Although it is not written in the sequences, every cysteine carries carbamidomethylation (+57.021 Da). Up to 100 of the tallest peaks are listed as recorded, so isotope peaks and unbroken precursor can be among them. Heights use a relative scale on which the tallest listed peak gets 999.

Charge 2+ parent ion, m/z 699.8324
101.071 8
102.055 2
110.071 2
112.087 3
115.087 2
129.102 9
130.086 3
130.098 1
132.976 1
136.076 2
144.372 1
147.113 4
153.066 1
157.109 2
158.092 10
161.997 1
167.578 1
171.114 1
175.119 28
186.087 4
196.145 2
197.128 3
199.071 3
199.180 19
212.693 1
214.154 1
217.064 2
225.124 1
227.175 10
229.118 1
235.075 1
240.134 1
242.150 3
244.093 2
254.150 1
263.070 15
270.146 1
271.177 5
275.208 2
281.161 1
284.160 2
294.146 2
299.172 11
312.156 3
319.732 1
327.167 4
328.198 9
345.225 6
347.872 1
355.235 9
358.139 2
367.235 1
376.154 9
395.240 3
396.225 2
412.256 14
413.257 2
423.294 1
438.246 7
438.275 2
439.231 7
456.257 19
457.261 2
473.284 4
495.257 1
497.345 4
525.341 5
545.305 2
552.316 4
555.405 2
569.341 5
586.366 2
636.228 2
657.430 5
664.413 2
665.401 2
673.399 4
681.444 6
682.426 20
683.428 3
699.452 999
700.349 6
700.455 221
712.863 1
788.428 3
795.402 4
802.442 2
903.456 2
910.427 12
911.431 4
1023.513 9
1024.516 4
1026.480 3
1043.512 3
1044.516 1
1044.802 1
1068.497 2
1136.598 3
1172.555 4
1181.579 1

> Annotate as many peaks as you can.
263.070 (b2) | 910.427 (y7) | 129.102 (y1-H2O) | 376.154 (b3) | 1023.513 (y8) | 795.402 (y6) | 147.113 (y1) | 911.431 (y7 iso1) | 552.316 (y4) | 1024.516 (y8 iso1) | 312.156 (b3-CH4SO) | 1136.598 (y9) | 199.071 (b2-CH4SO) | 130.086 (y1-NH3) | 102.055 (imm E) | 136.076 (imm Y) | 438.275 (y3) | 275.208 (y2) | 235.075 (a2)

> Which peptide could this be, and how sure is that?
M(+15.99)DLIDNENYKK, almost certain

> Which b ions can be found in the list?
b2 and b3.

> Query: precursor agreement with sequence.
The m/z should be 699.8321 in theory, so the error is +0.4 ppm.

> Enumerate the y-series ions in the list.
y1, y2, y3, y4, y6, y7, y8 and y9.

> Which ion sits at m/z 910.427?
The signal at m/z 910.427 corresponds to y7, namely the last 7 residues (DNENYKK), charge 1+.